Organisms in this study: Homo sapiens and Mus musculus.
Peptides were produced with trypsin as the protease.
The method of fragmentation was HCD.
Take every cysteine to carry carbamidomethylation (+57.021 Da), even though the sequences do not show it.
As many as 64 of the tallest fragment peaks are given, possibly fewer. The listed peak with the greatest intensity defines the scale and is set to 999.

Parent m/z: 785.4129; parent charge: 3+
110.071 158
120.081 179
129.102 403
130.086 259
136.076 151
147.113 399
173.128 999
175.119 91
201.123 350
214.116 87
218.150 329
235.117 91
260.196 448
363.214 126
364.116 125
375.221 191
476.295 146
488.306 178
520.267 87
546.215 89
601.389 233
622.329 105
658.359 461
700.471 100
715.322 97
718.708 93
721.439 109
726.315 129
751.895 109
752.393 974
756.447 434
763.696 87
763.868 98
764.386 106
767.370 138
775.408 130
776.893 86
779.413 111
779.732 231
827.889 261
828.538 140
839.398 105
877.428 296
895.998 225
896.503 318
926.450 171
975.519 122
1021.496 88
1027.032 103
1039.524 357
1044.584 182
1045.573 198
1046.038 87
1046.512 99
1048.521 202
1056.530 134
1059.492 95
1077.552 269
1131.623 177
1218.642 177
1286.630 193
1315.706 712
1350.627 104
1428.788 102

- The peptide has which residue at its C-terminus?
  Lysine, symbol K.

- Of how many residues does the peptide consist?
  21 residues long.

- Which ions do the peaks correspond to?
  {"147.113": "y1", "260.196": "y2", "375.221": "y3", "488.306": "y4", "601.389": "y5", "700.471": "y6", "1044.584": "y9", "1131.623": "y10", "1218.642": "y11", "1315.706": "y12", "658.359": "y12^2", "1428.788": "y13", "895.998": "y16^2", "1027.032": "y18^2", "1077.552": "y19^2", "718.708": "y19^3", "201.123": "b2", "926.450": "b8", "1039.524": "b9", "520.267": "b9^2", "763.868": "b14^2", "827.889": "b15^2", "877.428": "b16^2", "129.102": "y1-H2O", "130.086": "y1-NH3", "546.215": "b5-H2O", "975.519": "b9-CH4SO", "1021.496": "b9-H2O", "173.128": "a2", "779.413": "precursor-H2O^3", "779.732": "precursor-NH3^3", "235.117": "int(PH)", "363.214": "int(PHK)", "364.116": "int(TM(+15.99)D)", "476.295": "int(PHKL)", "110.071": "imm(H)", "896.503": "y16^2 isotope"}

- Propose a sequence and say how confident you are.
  SLTM(+15.99)DPHKLPSSSEQVILDLK, 99%